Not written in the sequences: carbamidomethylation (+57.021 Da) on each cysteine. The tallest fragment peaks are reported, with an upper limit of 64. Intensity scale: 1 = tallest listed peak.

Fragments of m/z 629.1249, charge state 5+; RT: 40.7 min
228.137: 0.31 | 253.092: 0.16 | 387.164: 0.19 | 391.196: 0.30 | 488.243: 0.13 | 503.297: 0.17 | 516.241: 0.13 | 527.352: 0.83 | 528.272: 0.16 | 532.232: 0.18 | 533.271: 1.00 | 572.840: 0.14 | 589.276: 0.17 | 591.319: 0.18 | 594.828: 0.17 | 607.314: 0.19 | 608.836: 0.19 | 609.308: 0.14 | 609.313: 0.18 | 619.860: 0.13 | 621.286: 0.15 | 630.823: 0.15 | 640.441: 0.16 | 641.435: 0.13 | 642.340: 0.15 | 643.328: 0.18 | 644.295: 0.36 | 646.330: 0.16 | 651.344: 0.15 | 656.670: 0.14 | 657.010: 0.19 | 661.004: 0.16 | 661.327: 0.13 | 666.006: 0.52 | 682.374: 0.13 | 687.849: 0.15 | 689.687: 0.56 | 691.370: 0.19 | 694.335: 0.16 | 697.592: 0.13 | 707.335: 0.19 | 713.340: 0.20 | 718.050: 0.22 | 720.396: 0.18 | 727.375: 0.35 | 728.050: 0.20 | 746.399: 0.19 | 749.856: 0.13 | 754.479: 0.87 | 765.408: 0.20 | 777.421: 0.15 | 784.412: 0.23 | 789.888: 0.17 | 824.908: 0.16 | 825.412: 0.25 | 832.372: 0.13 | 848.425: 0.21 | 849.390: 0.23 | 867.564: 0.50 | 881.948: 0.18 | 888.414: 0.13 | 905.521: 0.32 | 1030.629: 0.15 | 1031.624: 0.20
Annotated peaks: int. WAE 387.164, y4-NH3 516.241, y4 533.271, b6 607.314, b12^2 608.836, y5-NH3 644.295, y5 661.327, b19^3 666.006, b20^3 689.687, y19^3 713.340, b7 720.396, b21^3 727.375, b8 777.421, b16^2 824.908, b16^2 13C 825.412, y7-NH3 832.372, y15^2 848.425, y7 849.390, b9 905.521
Call: AGLLHDIGKVPDTESDLPHALLGMQWAEK
Confidence: 0.99
PTMs: none
Formula: C140H221N37O43S
Monoisotopic mass: 3140.5965 Da
Matched intensity: 37%
Bond coverage: 14 of 28
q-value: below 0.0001
Observed mass: 3140.588 Da
Residues whose order the peaks leave open: A1-D6, P11-D12, T13-E14, S15-D16, L17-H19, G23-M24, W26-K29
Likely also present: LNYLNIPVLAK, 2+, precursor 629.38. Ions: b3 391.196, y5 527.352, y7 754.479, y8 867.564, y9 1030.629

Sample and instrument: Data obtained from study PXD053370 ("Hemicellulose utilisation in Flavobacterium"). Origin (species): Flavobacterium sp. F52. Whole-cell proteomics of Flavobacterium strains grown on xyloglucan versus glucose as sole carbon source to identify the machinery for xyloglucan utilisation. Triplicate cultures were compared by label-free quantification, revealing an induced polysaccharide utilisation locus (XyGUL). The sample: material: whole cells; medium: minimal A medium with glucose. Proteolysis was carried out with trypsin. Measurements were performed with Orbitrap Fusion as the instrument.